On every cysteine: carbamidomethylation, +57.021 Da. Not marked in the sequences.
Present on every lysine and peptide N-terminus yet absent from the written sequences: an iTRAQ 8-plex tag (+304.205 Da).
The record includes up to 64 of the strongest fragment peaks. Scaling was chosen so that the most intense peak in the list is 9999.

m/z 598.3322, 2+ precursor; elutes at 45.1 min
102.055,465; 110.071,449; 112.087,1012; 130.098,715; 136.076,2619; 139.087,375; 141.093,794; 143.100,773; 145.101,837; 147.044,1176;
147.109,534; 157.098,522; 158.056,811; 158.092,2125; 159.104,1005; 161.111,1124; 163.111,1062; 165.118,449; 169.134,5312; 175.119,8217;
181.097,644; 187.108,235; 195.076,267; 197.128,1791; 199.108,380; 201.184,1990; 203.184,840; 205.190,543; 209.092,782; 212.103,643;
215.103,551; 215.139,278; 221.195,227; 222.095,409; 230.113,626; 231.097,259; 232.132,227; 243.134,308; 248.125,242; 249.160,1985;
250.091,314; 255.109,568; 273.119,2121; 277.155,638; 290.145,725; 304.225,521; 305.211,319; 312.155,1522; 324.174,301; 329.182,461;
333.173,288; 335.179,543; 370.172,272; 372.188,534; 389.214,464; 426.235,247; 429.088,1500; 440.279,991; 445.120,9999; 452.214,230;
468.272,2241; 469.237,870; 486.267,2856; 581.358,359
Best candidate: YLEPVDR
ID confidence: 99%
Mods: only the fixed ones | Formula: C47[13C]7H86N13[15N]O16 | Calculated monoisotopic mass: 1194.6551 Da | Share of listed intensity explained: 38% | Bonds covered: 6 of 6 | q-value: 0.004 | Source protein: Eukaryotic elongation factor 2 kinase (Eef2k, P70531) | Residues: 171-177
Peak assignments: {"175.119": "y1", "290.145": "y2", "389.214": "y3", "486.267": "y4", "468.272": "b1", "581.358": "b2", "158.092": "y1-NH3", "273.119": "y2-NH3", "372.188": "y3-NH3", "469.237": "y4-NH3", "440.279": "a1", "312.155": "PVD internal", "102.055": "immonium E", "112.087": "immonium R-NH3", "136.076": "immonium Y", "305.211": "cleaved tag"}

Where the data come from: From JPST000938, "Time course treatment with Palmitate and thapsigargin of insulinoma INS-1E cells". Organism of origin: Rattus rattus. Recorded for this sample: material: INS-1E insulinoma cells; strain: INS-1E. Cleaved with trypsin. Instrument: LTQ Orbitrap Velos; fragmentation: HCD.